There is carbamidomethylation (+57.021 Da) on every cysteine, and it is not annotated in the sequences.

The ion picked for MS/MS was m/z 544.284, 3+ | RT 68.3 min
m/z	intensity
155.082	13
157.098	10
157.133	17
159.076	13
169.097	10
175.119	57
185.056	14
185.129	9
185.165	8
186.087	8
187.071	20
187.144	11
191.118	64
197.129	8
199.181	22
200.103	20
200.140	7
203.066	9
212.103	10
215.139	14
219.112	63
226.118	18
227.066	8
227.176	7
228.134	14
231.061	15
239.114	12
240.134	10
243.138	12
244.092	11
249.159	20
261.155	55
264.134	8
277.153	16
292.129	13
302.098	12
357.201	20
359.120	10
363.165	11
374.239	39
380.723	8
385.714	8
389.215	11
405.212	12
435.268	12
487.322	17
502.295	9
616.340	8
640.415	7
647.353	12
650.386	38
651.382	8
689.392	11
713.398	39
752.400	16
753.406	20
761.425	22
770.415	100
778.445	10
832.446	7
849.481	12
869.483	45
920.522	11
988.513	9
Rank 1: IYQTHGVANPDFLR
Assignment confidence: 0.90
Alternatives: none close
Mods: none | Calculated monoisotopic mass: 1629.8263 Da | Matched intensity: 12% | Bonds covered: 7 of 13 | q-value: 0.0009 | Protein match: ABC-type transporter, periplasmic component (Rmet_3513, Q1LHJ1) | Location: 240-253 | Species: Cupriavidus metallidurans
Explained peaks:
  175.119 y1
  435.268 y3
  647.353 y5
  832.446 y7
  988.513 y9
  277.153 b2
  405.212 b3
  249.159 a2
Another precursor seems to contribute: DDQQGPAAAQYIINK/3 at m/z 544.61, with b2 231.061, y2 261.155, b3 359.120, y3 374.239, y4 487.322, y5 650.386, y6 778.445, y7 849.481, y8 920.522

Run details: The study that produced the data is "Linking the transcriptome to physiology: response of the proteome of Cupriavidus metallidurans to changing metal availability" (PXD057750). The sample originates from Cupriavidus metallidurans CH34. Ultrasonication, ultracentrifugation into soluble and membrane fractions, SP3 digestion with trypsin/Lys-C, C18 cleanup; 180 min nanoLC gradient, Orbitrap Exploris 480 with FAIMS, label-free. Sample details: medium: Tris-buffered mineral salt medium with sodium gluconate. The digest was prepared with trypsin. Acquisition details: instrument Orbitrap Exploris 480, fragmentation HCD.